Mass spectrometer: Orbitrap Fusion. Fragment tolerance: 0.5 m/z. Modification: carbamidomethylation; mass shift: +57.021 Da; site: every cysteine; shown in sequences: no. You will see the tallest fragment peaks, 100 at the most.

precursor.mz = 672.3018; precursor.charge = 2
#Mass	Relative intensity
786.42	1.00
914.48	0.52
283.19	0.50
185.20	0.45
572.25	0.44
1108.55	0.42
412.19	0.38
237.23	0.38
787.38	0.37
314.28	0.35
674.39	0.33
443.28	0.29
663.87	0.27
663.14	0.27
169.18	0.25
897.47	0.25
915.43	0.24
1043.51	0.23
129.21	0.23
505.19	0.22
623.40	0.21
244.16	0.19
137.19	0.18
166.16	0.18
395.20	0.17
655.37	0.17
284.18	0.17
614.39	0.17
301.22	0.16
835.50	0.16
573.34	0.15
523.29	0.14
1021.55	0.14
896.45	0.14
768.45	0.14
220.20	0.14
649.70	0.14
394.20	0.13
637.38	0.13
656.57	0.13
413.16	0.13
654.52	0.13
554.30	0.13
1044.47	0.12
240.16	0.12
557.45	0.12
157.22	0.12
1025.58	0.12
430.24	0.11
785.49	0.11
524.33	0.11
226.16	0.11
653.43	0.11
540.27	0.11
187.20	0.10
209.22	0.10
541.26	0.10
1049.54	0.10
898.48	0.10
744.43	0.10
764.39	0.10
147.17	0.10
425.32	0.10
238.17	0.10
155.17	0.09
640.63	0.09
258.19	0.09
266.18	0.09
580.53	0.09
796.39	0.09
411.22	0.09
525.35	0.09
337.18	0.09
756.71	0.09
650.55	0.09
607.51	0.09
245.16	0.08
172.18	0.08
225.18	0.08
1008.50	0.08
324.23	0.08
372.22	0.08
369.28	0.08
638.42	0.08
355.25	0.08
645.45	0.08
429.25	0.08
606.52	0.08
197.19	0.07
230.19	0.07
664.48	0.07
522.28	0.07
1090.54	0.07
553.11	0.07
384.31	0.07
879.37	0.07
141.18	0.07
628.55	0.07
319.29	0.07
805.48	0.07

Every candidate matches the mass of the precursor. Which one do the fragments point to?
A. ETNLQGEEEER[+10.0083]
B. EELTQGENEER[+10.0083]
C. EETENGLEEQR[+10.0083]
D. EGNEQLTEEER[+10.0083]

Pick D, EGNEQLTEEER[+10.0083].

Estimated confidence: confident, 99%
What each peak is:
m/z 169.18: b2-H2O
m/z 185.20: y1
m/z 187.20: b2
m/z 283.19: b3-H2O
m/z 301.22: b3
m/z 314.28: y2
m/z 337.18: y5++
m/z 412.19: b4-H2O
m/z 430.24: b4
m/z 443.28: y3
m/z 522.28: y8++
m/z 540.27: b5-H2O
m/z 554.30: y4-H2O
m/z 572.25: y4
m/z 573.34: y4 isotope
m/z 655.37: y5-H2O
m/z 768.45: y6-H2O
m/z 786.42: y6
m/z 787.38: y6 isotope
m/z 896.45: y7-H2O
m/z 897.47: y7-NH3
m/z 898.48: y7-NH3 isotope
m/z 914.48: y7
m/z 915.43: y7 isotope
m/z 1043.51: y8
m/z 1044.47: y8 isotope